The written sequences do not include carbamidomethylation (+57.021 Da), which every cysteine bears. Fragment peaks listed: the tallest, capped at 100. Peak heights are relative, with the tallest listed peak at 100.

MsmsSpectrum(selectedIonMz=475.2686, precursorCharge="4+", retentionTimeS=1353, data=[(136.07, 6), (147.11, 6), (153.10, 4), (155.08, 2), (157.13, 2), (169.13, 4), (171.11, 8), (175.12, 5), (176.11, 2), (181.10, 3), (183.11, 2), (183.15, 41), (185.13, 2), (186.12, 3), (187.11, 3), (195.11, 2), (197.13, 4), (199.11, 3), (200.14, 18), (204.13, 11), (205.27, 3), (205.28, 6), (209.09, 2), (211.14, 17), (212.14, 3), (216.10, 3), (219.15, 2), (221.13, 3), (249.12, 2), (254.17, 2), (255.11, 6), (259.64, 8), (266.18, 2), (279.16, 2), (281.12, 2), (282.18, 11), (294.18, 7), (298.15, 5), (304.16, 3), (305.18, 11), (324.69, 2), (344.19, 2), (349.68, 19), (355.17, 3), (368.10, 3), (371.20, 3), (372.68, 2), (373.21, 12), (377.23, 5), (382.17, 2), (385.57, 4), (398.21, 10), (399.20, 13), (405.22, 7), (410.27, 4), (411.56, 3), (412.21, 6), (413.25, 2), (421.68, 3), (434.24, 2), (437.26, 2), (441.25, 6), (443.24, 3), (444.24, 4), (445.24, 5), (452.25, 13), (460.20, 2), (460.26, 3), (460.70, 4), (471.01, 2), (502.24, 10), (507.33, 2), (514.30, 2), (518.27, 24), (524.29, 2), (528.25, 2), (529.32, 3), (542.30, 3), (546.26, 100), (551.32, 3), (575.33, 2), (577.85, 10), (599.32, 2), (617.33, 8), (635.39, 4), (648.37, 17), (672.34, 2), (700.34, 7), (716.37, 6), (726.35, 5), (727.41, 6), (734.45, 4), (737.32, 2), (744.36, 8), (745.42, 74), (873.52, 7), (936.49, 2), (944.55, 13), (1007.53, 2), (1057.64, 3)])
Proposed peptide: (+26.02)-DRTFPTPIAKPPVFTGK - 90%
Error: -0.5 ppm
Backbone bonds with an ion: 14 of 16
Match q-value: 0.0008
Taxon: Mus musculus
Order not fixed by the main ion series: D1-R2, P5-T6
Ion assignments: 147.11 [y1], 204.13 [y2], 305.18 [y3], 452.25 [y4], 551.32 [y5], 648.37 [y6], 324.69 [y6^2], 745.42 [y7], 373.21 [y7^2], 873.52 [y8], 437.26 [y8^2], 944.55 [y9], 1057.64 [y10], 529.32 [y10^2], 577.85 [y11^2], 385.57 [y11^3], 298.15 [b2], 399.20 [b3], 546.26 [b4], 744.36 [b6], 372.68 [b6^2], 186.12 [y2-H2O], 187.11 [y2-NH3], 434.24 [y4-H2O], 727.41 [y7-H2O], 281.12 [b2-NH3], 382.17 [b3-NH3], 528.25 [b4-H2O], 726.35 [b6-H2O], 412.21 [b7-H2O^2], 936.49 [b8-H2O], 1007.53 [b9-H2O], 617.33 [b11-NH3^2], 371.20 [a3], 518.27 [a4], 716.37 [a6], 471.01 [prec-NH3^4], 157.13 [int IA-CO], 169.13 [int PV-CO], 171.11 [int PT-CO], 181.10 [int PT-H2O], 183.15 [int PI-CO], 185.13 [int IA], 195.11 [int PP], 197.13 [int PV], 199.11 [int PT], 200.14 [int AK], 211.14 [int PI], 221.13 [int TF-CO], 249.12 [int TF], 282.18 [int PIA], 294.18 [int PPV], 344.19 [int PVF], 405.22 [int RTF], 410.27 [int PIAK], 441.25 [int PPVF], 445.24 [int PVFT], 507.33 [int PIAKP], 542.30 [int PPVFT], 599.32 [int PPVFTG]

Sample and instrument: Material from Mus musculus was analysed. The sample: treatment: anti-DBT antibody pull-down. Digestion was done with trypsin. Peptides were fragmented with HCD and the spectra were recorded on Q Exactive.